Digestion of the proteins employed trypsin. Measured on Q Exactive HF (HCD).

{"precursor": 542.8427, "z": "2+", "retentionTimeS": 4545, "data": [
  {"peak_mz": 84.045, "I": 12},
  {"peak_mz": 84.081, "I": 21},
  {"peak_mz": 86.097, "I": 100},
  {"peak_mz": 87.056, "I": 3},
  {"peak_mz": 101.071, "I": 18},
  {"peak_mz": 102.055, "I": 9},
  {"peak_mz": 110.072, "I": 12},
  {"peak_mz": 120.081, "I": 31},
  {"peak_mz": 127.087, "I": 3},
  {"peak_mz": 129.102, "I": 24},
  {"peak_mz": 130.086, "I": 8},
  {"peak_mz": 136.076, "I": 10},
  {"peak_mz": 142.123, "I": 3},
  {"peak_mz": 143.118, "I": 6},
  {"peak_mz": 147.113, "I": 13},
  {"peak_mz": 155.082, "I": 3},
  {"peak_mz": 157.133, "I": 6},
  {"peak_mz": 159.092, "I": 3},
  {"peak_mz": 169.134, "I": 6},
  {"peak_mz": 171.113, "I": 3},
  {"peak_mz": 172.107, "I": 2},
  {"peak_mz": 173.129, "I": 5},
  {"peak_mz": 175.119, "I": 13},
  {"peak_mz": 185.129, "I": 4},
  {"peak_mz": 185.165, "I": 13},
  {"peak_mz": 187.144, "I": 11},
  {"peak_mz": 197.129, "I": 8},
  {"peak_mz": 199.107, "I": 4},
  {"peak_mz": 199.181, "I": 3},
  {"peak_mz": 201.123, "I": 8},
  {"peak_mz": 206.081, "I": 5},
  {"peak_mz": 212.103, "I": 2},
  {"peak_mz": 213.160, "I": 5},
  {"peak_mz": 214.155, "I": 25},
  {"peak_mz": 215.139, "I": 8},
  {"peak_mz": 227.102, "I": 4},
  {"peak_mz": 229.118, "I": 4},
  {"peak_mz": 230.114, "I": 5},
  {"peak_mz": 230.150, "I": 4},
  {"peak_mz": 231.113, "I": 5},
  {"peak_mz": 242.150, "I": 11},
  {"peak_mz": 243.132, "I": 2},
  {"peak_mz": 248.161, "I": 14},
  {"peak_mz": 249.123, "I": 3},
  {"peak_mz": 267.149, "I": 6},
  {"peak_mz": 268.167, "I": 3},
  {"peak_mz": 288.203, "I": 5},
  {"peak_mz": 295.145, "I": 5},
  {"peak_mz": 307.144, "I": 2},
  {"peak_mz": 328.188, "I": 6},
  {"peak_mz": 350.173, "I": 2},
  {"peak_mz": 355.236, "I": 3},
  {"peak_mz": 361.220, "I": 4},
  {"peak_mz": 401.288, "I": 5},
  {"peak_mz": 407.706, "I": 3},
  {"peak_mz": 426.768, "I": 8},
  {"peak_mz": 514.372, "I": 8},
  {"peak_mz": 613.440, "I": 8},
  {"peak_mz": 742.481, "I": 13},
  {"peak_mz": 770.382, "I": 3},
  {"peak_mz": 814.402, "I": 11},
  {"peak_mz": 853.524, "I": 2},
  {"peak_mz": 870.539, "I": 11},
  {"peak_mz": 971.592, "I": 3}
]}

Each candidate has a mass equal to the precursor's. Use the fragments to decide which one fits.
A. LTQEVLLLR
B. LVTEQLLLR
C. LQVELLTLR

Pick A, LTQEVLLLR. b and y ions that find a matching peak: 9 for A, 6 for B and 4 for C.

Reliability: secure, 99%
Annotated peaks: 84.045 is imm(E-H2O); 86.097 is imm(L/I); 101.071 is imm(Q); 102.055 is imm(E); 175.119 is y1+; 187.144 is a2+; 197.129 is b2-H2O+; 215.139 is b2+; 288.203 is y2+; 401.288 is y3+; 426.768 is y7-H2O++; 514.372 is y4+; 613.440 is y5+; 742.481 is y6+; 853.524 is y7-NH3+; 870.539 is y7+; 971.592 is y8+